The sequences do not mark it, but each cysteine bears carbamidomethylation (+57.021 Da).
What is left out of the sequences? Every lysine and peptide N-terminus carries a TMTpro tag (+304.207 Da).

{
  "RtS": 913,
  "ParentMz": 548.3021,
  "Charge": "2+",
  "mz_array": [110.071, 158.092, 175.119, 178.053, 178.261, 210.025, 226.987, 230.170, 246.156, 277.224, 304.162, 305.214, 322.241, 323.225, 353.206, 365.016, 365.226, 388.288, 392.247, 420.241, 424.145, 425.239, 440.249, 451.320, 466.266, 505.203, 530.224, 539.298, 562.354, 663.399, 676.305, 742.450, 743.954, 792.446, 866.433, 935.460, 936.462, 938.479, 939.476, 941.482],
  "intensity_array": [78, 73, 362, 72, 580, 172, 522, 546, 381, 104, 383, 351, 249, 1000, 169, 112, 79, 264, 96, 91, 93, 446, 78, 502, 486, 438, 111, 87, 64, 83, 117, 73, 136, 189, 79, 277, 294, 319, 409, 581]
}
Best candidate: SIGTEER [possible, 45%] or SLGTEER [possible, 45%]
The I/L forms fit the peaks equally well.
Observed mass: 1094.590 Da
Interpreted peaks (best match): 158.092 is y1-NH3, 175.119 is y1, 304.162 is y2, 305.214 is tag ion, 392.247 is b1, 539.298 is p-H2O^2+, 562.354 is b3, 663.399 is b4, 792.446 is b5

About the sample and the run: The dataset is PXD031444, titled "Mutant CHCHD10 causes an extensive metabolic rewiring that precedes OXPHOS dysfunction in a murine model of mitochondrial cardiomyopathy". The sample comes from Mus musculus. Conditions of this sample: material: heart. For digestion, trypsin was used. Tandem mass spectra were obtained on Orbitrap Fusion Lumos by means of HCD fragmentation.